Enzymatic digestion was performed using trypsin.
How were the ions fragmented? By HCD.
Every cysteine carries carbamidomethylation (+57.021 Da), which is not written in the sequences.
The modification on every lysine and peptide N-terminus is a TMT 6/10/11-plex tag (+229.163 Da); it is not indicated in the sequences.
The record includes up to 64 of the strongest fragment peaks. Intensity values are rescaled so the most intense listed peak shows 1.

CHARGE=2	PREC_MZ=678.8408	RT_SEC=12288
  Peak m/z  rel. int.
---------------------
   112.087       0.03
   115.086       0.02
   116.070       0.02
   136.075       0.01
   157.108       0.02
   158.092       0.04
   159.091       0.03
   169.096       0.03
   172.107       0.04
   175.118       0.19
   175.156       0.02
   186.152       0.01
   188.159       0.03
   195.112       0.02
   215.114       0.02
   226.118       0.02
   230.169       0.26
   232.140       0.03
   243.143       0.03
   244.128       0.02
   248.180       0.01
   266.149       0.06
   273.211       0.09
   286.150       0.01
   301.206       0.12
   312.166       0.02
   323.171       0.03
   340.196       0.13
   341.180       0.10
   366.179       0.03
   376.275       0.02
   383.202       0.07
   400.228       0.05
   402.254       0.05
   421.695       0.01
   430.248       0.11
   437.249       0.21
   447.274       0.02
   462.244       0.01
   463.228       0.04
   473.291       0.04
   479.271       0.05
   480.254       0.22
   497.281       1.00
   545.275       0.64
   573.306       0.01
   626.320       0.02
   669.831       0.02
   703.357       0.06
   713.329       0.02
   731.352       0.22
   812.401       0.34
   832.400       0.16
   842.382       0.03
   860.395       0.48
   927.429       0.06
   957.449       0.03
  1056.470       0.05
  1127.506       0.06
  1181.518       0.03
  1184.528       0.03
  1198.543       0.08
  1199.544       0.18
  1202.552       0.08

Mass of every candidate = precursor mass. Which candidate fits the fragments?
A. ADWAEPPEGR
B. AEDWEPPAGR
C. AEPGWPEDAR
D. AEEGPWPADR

Candidate B. Count the b and y ions that match: 4 for A, 14 for B, 5 for C and 5 for D.

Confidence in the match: 0.99
Peaks accounted for:
175.118: y1
232.140: y2
400.228: y4
497.281: y5
626.320: y6
812.401: y7
927.429: y8
1056.470: y9
301.206: b1
430.248: b2
545.275: b3
731.352: b4
860.395: b5
957.449: b6
157.108: y1-H2O
158.092: y1-NH3
215.114: y2-NH3
286.150: y3-NH3
383.202: y4-NH3
480.254: y5-NH3
842.382: b5-H2O
273.211: a1
402.254: a2
703.357: a4
832.400: a5
669.831: precursor-H2O++
169.096: int. PA
195.112: int. PP
226.118: int. PAG
266.149: int. PPA
323.171: int. PPAG
112.087: Imm-R-NH3
159.091: Imm-W
230.169: tag ion